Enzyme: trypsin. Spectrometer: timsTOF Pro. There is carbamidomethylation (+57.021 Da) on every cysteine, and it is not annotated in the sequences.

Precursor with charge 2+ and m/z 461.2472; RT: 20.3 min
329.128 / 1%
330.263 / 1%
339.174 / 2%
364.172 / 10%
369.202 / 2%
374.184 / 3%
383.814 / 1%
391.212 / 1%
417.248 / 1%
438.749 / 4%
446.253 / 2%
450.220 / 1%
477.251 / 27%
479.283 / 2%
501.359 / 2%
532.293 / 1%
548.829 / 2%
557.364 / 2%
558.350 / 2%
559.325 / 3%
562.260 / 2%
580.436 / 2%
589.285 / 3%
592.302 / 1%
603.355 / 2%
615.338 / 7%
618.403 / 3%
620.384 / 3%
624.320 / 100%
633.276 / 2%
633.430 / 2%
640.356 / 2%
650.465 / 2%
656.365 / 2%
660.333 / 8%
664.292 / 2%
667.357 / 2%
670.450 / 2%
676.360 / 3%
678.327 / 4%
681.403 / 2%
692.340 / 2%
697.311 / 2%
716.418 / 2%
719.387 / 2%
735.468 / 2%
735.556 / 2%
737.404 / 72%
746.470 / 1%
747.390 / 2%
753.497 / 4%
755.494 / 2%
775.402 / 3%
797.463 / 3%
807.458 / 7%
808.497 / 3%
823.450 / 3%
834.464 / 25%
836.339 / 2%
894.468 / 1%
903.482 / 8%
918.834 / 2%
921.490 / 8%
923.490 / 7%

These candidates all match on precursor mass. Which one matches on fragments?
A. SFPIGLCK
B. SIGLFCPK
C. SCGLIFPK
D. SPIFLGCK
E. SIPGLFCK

Answer: D

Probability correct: 99%
Assignments: 364.172 = y3 +GCK, 477.251 = y4 +L, 624.320 = y5 +F, 737.404 = y6 +I, 369.202 = y6^2+, 834.464 = y7 +P, 615.338 = b6, 921.490 = prec